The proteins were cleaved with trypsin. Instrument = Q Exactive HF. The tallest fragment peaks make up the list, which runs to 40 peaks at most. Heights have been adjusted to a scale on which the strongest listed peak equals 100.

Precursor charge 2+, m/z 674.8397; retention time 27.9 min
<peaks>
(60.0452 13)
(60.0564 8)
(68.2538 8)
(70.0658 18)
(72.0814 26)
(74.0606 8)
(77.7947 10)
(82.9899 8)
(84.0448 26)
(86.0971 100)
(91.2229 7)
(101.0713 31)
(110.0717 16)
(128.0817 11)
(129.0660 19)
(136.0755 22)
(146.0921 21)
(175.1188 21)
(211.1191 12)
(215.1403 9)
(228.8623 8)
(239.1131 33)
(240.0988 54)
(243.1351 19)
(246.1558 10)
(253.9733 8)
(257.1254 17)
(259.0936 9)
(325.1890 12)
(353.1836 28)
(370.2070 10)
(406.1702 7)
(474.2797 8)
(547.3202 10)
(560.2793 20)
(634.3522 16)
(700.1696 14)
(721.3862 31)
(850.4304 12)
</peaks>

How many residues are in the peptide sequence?
It contains 12 residues.

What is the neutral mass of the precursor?
In daltons, 1347.665, from (m/z − 1.00728) × 2.

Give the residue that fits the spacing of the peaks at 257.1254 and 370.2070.
Gap of 113.0816 observed, consistent with residue mass 113.0841 for leucine or isoleucine (L/I).

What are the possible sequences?
QQLEESSSALTR (99%)

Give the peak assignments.
175.1188 is y1 | 547.3202 is y5 | 634.3522 is y6 | 721.3862 is y7 | 850.4304 is y8 | 257.1254 is b2 | 370.2070 is b3 | 239.1131 is b2-H2O | 240.0988 is b2-NH3 | 353.1836 is b3-NH3 | 101.0713 is a1 | 215.1403 is int. LT | 243.1351 is int. LE | 259.0936 is int. EE | 60.0452 is Imm-S | 74.0606 is Imm-T | 84.0448 is Imm-E-H2O | 86.0971 is Imm-L/I